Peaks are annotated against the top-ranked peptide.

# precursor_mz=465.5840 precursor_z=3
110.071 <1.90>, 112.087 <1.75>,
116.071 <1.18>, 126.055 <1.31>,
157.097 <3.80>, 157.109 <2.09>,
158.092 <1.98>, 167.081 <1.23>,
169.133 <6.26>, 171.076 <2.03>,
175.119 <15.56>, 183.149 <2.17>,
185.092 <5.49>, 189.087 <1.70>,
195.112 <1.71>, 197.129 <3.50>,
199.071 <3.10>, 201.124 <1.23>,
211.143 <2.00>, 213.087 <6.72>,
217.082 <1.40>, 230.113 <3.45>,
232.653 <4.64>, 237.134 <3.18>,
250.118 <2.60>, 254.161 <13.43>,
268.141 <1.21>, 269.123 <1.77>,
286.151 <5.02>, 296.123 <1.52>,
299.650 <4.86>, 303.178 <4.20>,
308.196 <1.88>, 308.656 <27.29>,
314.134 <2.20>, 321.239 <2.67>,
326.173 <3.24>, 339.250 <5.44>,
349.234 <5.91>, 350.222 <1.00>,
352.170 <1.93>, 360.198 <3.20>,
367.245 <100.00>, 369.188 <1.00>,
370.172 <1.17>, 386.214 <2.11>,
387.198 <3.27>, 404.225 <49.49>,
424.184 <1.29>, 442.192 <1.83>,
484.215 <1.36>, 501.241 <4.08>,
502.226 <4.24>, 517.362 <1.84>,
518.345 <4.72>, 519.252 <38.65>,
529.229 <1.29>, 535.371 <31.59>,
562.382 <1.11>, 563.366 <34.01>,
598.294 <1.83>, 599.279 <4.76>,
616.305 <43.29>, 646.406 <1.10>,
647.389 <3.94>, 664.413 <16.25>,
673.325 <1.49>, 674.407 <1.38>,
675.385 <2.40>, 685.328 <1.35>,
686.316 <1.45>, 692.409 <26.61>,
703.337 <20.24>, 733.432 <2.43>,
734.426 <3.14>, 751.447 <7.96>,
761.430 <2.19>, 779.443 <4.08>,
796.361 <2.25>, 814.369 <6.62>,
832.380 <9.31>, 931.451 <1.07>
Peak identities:
175.119,y1
303.178,y2
404.225,y3
519.252,y4
616.305,y5
308.656,y5²⁺
703.337,y6
352.170,y6²⁺
832.380,y7
931.451,y8
254.161,b2
367.245,b3
232.653,b4²⁺
563.366,b5
692.409,b6
779.443,b7
157.109,y1-H2O
158.092,y1-NH3
286.151,y2-NH3
386.214,y3-H2O
387.198,y3-NH3
501.241,y4-H2O
502.226,y4-NH3
598.294,y5-H2O
599.279,y5-NH3
299.650,y5-H2O²⁺
685.328,y6-H2O
686.316,y6-NH3
814.369,y7-H2O
237.134,b2-NH3
349.234,b3-H2O
350.222,b3-NH3
675.385,b6-NH3
761.430,b7-H2O
339.250,a3
535.371,a5
664.413,a6
751.447,a7
157.097,SP-CO internal
167.081,SP-H2O internal
169.133,PV-CO internal
183.149,PL-CO internal
185.092,SP internal
189.087,ES-CO internal
197.129,PV internal
199.071,ES-H2O internal
211.143,PL internal
213.087,PD internal
217.082,ES internal
230.113,TQ internal
296.123,ESP-H2O internal
308.196,PLP internal
314.134,ESP internal
326.173,PVE internal
442.192,PDTQ internal
112.087,imm. R-NH3
Putative peptide: RPLPVESPDTQR - 99%
Modified residues: none
Elemental formula: C59H99N19O20
Intensity explained: 92%
Cleavages seen: 10 of 11
Neutral mass: 1393.730 Da
Stretches of unproven order: R1-P2

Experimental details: Recorded for this sample: run type: standard. How were the ions fragmented? By HCD. No biological sample was used; the peptides were synthesised.